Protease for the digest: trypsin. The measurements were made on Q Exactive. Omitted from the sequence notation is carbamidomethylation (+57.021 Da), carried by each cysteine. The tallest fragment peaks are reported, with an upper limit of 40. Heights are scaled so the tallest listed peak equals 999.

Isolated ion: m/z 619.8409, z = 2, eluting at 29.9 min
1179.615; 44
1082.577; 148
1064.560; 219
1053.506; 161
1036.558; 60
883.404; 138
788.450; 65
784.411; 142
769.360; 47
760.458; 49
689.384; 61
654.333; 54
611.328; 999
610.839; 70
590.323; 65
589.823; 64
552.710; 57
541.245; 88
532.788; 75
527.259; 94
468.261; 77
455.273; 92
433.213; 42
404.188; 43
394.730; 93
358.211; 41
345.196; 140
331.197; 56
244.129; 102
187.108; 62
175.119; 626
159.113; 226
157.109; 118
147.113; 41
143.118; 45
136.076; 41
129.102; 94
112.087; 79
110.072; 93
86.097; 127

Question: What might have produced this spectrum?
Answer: RGLQPHVFER 0.99

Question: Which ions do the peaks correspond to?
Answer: immonium L/I (86.097) | immonium H (110.072) | immonium R-NH3 (112.087) | y1-H2O (157.109) | y1 (175.119) | b6++ (345.196) | b7++ (394.730) | b4 (455.273) | b8++ (468.261) | b9++ (532.788) | parent-H2O++ (610.839) | parent-NH3++ (611.328) | b6 (689.384) | a7 (760.458) | y6 (784.411) | b7 (788.450) | b9 (1064.560) | y9 (1082.577)

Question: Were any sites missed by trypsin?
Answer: 1: after R1.

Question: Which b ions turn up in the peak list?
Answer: b4, b6, b7, b8 and b9.